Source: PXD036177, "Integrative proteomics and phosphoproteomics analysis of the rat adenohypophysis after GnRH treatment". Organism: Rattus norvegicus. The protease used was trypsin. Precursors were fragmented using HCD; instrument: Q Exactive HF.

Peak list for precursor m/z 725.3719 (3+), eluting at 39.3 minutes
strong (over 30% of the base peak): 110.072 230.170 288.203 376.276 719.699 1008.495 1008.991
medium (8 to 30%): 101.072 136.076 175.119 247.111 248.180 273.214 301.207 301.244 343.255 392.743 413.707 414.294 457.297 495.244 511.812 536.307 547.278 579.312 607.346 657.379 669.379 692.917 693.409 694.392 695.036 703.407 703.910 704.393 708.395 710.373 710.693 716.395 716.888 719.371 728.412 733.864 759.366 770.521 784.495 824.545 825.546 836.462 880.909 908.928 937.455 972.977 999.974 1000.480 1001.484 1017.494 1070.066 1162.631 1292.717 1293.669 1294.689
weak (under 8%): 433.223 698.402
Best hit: no confident match